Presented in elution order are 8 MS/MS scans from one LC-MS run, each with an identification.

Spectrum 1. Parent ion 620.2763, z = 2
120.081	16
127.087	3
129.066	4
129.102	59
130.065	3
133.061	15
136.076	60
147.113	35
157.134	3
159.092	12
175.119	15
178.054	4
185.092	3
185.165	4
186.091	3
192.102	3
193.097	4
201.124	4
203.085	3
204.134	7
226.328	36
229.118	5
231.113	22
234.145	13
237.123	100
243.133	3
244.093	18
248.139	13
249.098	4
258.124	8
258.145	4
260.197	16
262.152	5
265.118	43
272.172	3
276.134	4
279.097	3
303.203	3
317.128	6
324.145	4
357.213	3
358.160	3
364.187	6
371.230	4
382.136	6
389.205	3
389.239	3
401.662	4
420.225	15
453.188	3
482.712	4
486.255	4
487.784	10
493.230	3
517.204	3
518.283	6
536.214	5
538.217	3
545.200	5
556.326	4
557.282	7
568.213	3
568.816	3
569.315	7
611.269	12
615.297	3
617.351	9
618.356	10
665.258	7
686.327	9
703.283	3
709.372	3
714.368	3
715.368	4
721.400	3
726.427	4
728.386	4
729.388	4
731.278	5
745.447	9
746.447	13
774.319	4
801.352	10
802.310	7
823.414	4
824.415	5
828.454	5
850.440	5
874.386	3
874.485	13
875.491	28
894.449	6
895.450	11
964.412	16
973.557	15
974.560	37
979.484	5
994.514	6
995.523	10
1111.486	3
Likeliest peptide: QFYDEHWSK [99%]
Modifications: none
Formula: C58H74N14O17
Calculated monoisotopic mass: 1238.5356 Da
Cleavages seen: 8 of 8
Observed mass: 1238.538 Da
Annotation: immonium F at 120.081; y1-H2O at 129.102; immonium Y at 136.076; y1 at 147.113; immonium W at 159.092; y2 at 234.145; a2 at 248.139; b2-H2O at 258.124; b2 at 276.134; DEH internal at 382.136; b6-H2O++ at 401.662; y3 at 420.225; EHW internal at 453.188; y7++ at 482.712; b4-H2O at 536.214; b8-H2O++ at 538.217; YDEH internal at 545.200; y4 at 557.282; DEHW internal at 568.213; parent-H2O++ at 611.269; b5-H2O at 665.258; y5 at 686.327; y6 at 801.352; b6-H2O at 802.310; y7 at 964.412; y8 at 1111.486
Probable second peptide in the scan: TYVEKVEELK (2+), giving y2 at 260.197; b2 at 265.118; b3 at 364.187; y3 at 389.239; b4 at 493.230; y4 at 518.283; y5 at 617.351; y6 at 745.447; y7 at 874.485; y8 at 973.557

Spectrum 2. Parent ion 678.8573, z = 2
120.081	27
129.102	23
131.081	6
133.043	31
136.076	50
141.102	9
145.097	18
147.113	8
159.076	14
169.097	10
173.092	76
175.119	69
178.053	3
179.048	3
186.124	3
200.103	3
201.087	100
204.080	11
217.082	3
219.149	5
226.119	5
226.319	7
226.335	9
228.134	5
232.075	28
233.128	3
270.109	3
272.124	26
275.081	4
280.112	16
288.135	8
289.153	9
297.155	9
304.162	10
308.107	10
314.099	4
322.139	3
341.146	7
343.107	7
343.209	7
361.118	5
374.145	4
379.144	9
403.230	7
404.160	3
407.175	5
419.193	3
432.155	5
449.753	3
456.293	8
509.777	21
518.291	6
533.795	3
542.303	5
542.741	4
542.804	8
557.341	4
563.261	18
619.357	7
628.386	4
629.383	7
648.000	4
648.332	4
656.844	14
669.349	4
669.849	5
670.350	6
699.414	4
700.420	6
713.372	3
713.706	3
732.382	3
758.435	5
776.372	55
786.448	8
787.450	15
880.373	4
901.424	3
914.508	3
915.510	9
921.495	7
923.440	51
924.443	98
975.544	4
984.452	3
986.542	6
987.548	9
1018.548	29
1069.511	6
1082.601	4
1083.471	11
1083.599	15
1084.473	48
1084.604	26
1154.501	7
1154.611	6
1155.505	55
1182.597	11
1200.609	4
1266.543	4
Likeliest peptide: TGYPYRYPALR [99%]
Modifications: none
Formula: C64H93N17O16
Calculated monoisotopic mass: 1355.6986 Da
Cleavages seen: 7 of 10
Observed mass: 1355.700 Da
Annotation: a2 at 131.081; immonium Y at 136.076; b2 at 159.076; y1 at 175.119; b3 at 322.139; b4 at 419.193; y4 at 456.293; y8-NH3++ at 509.777; y8++ at 518.291; y5 at 619.357; parent-H2O++ at 669.849; parent-NH3++ at 670.350; y6-NH3 at 758.435; b7 at 901.424; y7-NH3 at 921.495; y8-NH3 at 1018.548; b9 at 1069.511; b10 at 1182.597
Probable second peptide in the scan: AEAC[+57.0215]FVNC[+57.0215]VER (2+), giving b2 at 201.087; b3 at 272.124; y2 at 304.162; y3 at 403.230; b4 at 432.155; y4 at 563.261; y6 at 776.372; y7 at 923.440; y8 at 1083.471

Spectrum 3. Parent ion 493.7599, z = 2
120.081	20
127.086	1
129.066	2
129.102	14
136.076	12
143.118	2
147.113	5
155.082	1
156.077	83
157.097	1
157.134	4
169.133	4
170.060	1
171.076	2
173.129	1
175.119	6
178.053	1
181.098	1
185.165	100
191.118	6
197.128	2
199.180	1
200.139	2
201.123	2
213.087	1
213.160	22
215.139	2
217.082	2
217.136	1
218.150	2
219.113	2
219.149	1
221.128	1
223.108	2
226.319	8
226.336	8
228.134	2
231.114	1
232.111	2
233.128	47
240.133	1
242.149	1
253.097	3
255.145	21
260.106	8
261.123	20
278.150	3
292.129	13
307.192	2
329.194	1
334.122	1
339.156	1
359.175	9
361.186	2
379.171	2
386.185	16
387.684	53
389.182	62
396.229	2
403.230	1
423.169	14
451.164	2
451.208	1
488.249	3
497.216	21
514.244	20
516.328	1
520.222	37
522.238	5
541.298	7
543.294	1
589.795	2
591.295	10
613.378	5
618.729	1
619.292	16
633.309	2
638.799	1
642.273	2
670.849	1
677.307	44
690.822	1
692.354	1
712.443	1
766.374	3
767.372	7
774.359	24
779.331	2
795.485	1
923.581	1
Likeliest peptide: LVPYQMVH [99%]
Modifications: none
Formula: C46H71N11O11S
Calculated monoisotopic mass: 985.5055 Da
Cleavages seen: 6 of 7
Observed mass: 985.505 Da
Annotation: immonium Y at 136.076; y1 at 156.077; VP-CO internal at 169.133; a2 at 185.165; VP internal at 197.128; b2 at 213.160; MV internal at 231.114; QM-CO internal at 232.111; PY-CO internal at 233.128; y2 at 255.145; QM internal at 260.106; PY internal at 261.123; YQ internal at 292.129; y5++ at 339.156; QMV internal at 359.175; y6-NH3++ at 379.171; y3 at 386.185; y6++ at 387.684; PYQ internal at 389.182; YQM internal at 423.169; VPYQ internal at 488.249; y4-NH3 at 497.216; y4 at 514.244; PYQM internal at 520.222; YQMV internal at 522.238; PYQMV internal at 619.292; y5 at 677.307; y6 at 774.359

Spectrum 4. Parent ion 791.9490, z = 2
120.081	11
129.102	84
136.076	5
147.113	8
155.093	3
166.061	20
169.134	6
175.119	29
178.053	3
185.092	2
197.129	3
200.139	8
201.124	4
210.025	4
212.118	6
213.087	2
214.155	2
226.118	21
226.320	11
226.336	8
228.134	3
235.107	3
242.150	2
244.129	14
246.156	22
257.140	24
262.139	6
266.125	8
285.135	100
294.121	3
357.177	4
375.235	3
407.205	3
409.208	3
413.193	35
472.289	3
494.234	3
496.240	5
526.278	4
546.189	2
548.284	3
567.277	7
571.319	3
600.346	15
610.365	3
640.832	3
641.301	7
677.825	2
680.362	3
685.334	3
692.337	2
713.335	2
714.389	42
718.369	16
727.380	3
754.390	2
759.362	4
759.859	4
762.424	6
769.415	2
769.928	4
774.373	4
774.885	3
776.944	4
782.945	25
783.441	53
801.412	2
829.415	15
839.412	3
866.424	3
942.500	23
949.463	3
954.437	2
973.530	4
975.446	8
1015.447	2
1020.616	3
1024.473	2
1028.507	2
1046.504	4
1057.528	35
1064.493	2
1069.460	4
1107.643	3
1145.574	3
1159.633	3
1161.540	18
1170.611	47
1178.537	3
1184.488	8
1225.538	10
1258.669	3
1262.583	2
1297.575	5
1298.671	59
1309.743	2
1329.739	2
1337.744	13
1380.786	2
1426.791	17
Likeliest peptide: RPAVVSPLSLSTEAR [99%]
Modifications: none
Formula: C68H119N21O22
Calculated monoisotopic mass: 1581.8839 Da
Cleavages seen: 8 of 14
Observed mass: 1581.883 Da
Annotation: y1 at 175.119; y2 at 246.156; y11-H2O++ at 571.319; b6 at 610.365; parent-H2O++ at 782.945; parent-NH3++ at 783.441; y9 at 973.530; b10 at 1020.616; b11 at 1107.643; y11 at 1159.633; a13 at 1309.743; y13 at 1329.739; b13 at 1337.744; y14 at 1426.791
Probable second peptide in the scan: FHQLDIDNPQSIR (2+), giving b2 at 285.135; y3 at 375.235; b3 at 413.193; b4 at 526.278; y5 at 600.346; b5 at 641.301; y6 at 714.389; b6 at 754.390; y7 at 829.415; y8 at 942.500; y9 at 1057.528; y10 at 1170.611; y11 at 1298.671

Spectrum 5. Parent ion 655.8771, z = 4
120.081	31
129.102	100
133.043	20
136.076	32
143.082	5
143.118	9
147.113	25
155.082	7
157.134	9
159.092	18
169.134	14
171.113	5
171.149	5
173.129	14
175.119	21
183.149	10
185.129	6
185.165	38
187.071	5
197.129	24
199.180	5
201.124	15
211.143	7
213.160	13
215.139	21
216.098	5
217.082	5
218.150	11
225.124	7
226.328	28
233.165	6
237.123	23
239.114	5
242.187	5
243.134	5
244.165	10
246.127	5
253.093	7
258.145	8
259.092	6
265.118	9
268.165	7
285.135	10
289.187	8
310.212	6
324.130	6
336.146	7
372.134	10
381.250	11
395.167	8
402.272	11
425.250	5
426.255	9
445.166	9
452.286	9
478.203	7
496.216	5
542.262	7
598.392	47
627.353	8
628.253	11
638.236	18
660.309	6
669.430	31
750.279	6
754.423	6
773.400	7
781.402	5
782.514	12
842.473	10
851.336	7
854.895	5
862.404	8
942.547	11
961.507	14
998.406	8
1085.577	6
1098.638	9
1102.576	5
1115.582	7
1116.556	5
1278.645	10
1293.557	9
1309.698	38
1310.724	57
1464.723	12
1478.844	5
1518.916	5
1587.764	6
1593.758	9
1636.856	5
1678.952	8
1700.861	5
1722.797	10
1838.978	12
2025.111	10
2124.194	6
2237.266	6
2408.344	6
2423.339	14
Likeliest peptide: VLKEFHGAKKPIGLC[+57.0215]C[+57.0215]IAPVLAAK [90%]
Modifications: carbamidomethylation on C15 and carbamidomethylation on C16
Formula: C120H202N32O29S2
Calculated monoisotopic mass: 2619.4757 Da
Cleavages seen: 11 of 23
Observed mass: 2619.479 Da
Annotation: immonium F at 120.081; y1-H2O at 129.102; immonium C(cam) at 133.043; y1 at 147.113; a2 at 185.165; y2-NH3 at 201.124; b2 at 213.160; y2 at 218.150; PIG internal at 268.165; y3 at 289.187; PVL internal at 310.212; PIGL internal at 381.250; y4 at 402.272; b4-H2O at 452.286; y6 at 598.392; y7 at 669.430; b6 at 754.423; y8 at 782.514; y9 at 942.547; y10 at 1102.576; b14 at 1518.916; b15 at 1678.952; b16 at 1838.978; y22 at 2408.344

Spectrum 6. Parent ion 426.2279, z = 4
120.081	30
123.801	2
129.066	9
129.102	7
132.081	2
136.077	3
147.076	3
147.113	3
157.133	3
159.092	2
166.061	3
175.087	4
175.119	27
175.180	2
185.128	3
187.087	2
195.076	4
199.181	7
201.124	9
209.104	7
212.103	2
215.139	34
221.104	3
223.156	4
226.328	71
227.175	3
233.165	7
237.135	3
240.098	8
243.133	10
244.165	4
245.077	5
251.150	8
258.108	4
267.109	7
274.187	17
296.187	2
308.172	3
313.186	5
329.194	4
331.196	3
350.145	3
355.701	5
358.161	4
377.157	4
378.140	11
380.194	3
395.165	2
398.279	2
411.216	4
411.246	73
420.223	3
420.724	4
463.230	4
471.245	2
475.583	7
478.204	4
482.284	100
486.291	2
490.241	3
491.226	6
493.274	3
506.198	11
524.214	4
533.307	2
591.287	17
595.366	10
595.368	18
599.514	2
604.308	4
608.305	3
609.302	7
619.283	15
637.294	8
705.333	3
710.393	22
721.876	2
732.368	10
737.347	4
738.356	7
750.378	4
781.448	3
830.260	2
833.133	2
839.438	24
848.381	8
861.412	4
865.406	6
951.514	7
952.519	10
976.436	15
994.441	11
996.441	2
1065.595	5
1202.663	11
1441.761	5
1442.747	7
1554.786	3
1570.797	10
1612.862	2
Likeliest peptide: LEQEHLLEDIAHVR [99%]
Modifications: none
Formula: C74H120N22O24
Calculated monoisotopic mass: 1700.8846 Da
Cleavages seen: 11 of 13
Observed mass: 1700.882 Da
Annotation: IA-CO internal at 157.133; y1 at 175.119; IA internal at 185.128; LL-CO internal at 199.181; AH internal at 209.104; a2 at 215.139; HL-CO internal at 223.156; LL internal at 227.175; HV internal at 237.135; EQ-H2O internal at 240.098; b2 at 243.133; ED internal at 245.077; HL internal at 251.150; EQ internal at 258.108; EH internal at 267.109; y2 at 274.187; AHV internal at 308.172; y6++ at 355.701; LED internal at 358.161; QEH-H2O internal at 377.157; EHL internal at 380.194; QEH internal at 395.165; y7-H2O++ at 411.216; y3 at 411.246; y7++ at 420.223; LLED internal at 471.245; y4 at 482.284; EHLL internal at 493.274; EQEH internal at 524.214; y9++ at 533.307; y5 at 595.368; a5 at 609.302; b5-H2O at 619.283; b5 at 637.294; y6 at 710.393; y12-NH3++ at 721.876; b6-H2O at 732.368; b6 at 750.378; y7 at 839.438; y8 at 952.519; y9 at 1065.595; y10 at 1202.663; y12-H2O at 1441.761; y12-NH3 at 1442.747; y13-H2O at 1570.797

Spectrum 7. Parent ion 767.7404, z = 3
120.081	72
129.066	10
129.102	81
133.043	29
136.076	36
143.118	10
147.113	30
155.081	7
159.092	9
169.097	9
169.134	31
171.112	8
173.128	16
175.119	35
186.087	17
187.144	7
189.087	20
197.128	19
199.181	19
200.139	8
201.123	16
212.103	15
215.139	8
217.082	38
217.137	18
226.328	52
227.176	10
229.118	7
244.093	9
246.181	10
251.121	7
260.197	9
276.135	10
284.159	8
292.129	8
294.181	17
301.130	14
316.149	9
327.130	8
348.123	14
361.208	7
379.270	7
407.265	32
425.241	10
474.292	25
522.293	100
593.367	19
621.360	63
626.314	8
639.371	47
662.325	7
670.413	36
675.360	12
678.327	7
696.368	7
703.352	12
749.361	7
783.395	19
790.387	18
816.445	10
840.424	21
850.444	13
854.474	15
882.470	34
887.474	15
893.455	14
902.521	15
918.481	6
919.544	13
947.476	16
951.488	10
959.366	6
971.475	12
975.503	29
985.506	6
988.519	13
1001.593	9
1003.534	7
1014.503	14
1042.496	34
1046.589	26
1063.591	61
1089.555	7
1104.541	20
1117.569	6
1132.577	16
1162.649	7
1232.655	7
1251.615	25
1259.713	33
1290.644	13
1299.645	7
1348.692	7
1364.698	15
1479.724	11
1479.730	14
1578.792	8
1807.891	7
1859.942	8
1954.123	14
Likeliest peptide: ARPEELSVC[+57.0215]PVSGGLSNLLFR [90%]
Modifications: carbamidomethylation on C9
Formula: C100H165N29O31S
Calculated monoisotopic mass: 2300.1947 Da
Cleavages seen: 8 of 20
Observed mass: 2300.199 Da
Annotation: immonium F at 120.081; immonium C(cam) at 133.043; y1 at 175.119; PVS internal at 284.159; y12-H2O++ at 621.360; b6 at 696.368; b7 at 783.395; a8 at 854.474; b8 at 882.470; y8 at 919.544; a9 at 1014.503; b9 at 1042.496; y10 at 1063.591; y11 at 1162.649; y12 at 1259.713
Probable second peptide in the scan: TDMFQTVDLFEGKDMAAVQR (3+), giving b2 at 217.082; b3 at 348.123; y6 at 675.360; y7 at 790.387; y8 at 918.481; y9 at 975.503; y10 at 1104.541; y11 at 1251.615; y12 at 1364.698; y13 at 1479.730; y14 at 1578.792; y16 at 1807.891

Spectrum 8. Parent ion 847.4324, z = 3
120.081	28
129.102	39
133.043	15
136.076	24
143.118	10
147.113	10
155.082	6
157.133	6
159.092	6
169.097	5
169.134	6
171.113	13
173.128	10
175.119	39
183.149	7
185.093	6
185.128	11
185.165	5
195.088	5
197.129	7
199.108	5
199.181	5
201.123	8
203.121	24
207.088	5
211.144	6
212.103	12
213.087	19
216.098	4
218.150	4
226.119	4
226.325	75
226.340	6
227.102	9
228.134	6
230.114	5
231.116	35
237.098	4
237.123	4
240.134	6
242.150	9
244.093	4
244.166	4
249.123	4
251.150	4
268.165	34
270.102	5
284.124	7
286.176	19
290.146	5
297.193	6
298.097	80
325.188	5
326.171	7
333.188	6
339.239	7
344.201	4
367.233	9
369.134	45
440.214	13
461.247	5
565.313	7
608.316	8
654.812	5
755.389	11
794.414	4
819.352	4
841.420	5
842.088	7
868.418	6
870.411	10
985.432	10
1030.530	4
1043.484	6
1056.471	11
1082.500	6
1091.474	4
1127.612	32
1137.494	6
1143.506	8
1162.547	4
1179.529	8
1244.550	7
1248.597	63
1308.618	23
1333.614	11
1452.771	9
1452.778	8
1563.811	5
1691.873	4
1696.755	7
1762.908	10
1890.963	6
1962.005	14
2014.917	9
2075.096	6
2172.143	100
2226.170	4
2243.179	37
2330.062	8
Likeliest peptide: C[+57.0215]HAPLAQAQALVTSELERFQDR [90%]
Modifications: carbamidomethylation on C1
Formula: C108H174N34O35S
Calculated monoisotopic mass: 2539.2602 Da
Cleavages seen: 10 of 21
Observed mass: 2539.275 Da
Annotation: immonium F at 120.081; a1 at 133.043; y1 at 175.119; a2 at 270.102; y2 at 290.146; b2 at 298.097; b3 at 369.134; parent-H2O+++ at 841.420; y9-NH3 at 1162.547; y13 at 1563.811; y14 at 1691.873; y15 at 1762.908; y16 at 1890.963; y17 at 1962.005; y18 at 2075.096; y19 at 2172.143; y20-NH3 at 2226.170; y20 at 2243.179
Probable second peptide in the scan: MVIPGGIDVNTYLQKPSQGM[+15.9949]TSADDFFQGTR (4+), giving b2 at 231.116; y3 at 333.188; b3 at 344.201; y4 at 461.247; y5 at 608.316; y6 at 755.389; y7 at 870.411; y8 at 985.432; y9 at 1056.471; y10 at 1143.506; y11 at 1244.550

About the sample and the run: Derived from Rattus norvegicus. The sample: strain: Brown Norway; material: visual cortex; treatment: orchiectomy. Proteins were cut into peptides with trypsin. Instrument used: Orbitrap Exploris 480.